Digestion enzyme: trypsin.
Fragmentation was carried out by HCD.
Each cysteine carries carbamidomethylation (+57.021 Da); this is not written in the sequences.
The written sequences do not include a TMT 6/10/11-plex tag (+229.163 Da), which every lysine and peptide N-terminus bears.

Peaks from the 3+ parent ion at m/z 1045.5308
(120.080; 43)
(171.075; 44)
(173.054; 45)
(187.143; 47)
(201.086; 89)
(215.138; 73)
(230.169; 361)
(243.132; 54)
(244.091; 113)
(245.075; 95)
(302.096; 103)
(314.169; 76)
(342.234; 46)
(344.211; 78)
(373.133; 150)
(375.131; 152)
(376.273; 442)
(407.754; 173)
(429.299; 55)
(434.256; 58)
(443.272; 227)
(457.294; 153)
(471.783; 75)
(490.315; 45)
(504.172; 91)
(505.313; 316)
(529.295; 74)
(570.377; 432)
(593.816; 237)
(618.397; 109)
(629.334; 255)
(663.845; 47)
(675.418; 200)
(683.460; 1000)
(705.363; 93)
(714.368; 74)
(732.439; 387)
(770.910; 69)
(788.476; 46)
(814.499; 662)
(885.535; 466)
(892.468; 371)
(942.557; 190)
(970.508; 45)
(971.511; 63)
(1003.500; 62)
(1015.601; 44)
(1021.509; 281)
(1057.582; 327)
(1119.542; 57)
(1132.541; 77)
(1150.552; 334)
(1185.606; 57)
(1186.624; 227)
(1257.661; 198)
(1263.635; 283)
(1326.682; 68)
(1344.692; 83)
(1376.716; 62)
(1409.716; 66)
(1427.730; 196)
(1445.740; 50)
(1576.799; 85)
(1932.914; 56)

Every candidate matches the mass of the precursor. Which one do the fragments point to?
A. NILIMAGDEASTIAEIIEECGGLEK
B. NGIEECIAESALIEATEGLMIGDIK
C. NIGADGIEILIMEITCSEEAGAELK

Option A. Matched b and y ion counts: 23 for A, 2 for B and 4 for C.

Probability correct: 0.90
Annotated peaks: 376.273 y1, 505.313 y2, 618.397 y3, 675.418 y4, 732.439 y5, 892.468 y6, 1021.509 y7, 1150.552 y8, 1263.635 y9, 1376.716 y10, 1576.799 y12, 344.211 b1, 457.294 b2, 570.377 b3, 683.460 b4, 814.499 b5, 885.535 b6, 942.557 b7, 1057.582 b8, 1186.624 b9, 1257.661 b10, 1344.692 b11, 1445.740 b12, 1003.500 y7-H2O, 1132.541 y8-H2O, 1326.682 b11-H2O, 1427.730 b12-H2O, 429.299 a2, 173.054 GD internal, 187.143 TI-CO internal, 201.086 EA internal, 215.138 TI internal, 243.132 EI internal, 244.091 AGD internal, 245.075 DE internal, 302.096 GDE internal, 314.169 IAE internal, 373.133 AGDE internal, 375.131 MAGD internal, 230.169 whole tag